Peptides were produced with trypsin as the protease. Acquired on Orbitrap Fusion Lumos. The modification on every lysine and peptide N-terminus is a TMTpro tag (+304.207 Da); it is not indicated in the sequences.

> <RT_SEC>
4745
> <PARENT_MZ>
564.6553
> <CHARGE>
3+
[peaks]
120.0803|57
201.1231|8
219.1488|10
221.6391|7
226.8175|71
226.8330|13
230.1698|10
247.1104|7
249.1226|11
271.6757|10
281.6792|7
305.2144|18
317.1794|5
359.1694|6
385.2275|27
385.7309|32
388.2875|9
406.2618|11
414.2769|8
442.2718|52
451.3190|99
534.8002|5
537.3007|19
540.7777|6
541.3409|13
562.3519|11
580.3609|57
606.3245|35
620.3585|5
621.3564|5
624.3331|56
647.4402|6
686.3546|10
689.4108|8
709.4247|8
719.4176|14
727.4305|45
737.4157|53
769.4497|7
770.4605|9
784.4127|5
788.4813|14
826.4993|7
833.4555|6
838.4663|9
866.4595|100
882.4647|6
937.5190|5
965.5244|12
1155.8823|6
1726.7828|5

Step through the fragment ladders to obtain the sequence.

Precursor m/z 564.6553, charge 3+, neutral mass 1690.944 Da.

y series read C-terminus first; origin at water plus a proton (19.018):
y1 451.3190: +432.3012 = K(+304.21)
y2 580.3609: +129.0419 = E
y3 727.4305: +147.0696 = F
y4 826.4993: +99.0688 = V
Step from the last y ion to MH+: 865.45 = an open gap

b ions: N-terminus first, starting mass one proton (1.007):
b1 406.2618: +405.2545 = T with the terminal +304.21
b2 537.3007: +131.0389 = M
b3 624.3331: +87.0324 = S
b4 737.4157: +113.0826 = L/I
b5 866.4595: +129.0438 = E
b6 965.5244: +99.0649 = V
From the last b ion to the whole peptide (MH+, less water): 708.42 = an open gap

The spectrum is assigned to TMSLEVFEK, calculated mass 1690.946 Da. The steps do not tell L from I, so the letters chosen there are not shown by the ladders.

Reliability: 0.99
Identified fragments: 120.0803 is Imm-F, 201.1231 is int(SL), 281.6792 is y2-18^2, 305.2144 is whole tag, 406.2618 is b1, 451.3190 is y1, 537.3007 is b2, 562.3519 is y2-18, 580.3609 is y2, 606.3245 is b3-18, 624.3331 is b3, 709.4247 is y3-18, 727.4305 is y3, 737.4157 is b4, 826.4993 is y4, 838.4663 is a5, 866.4595 is b5, 965.5244 is b6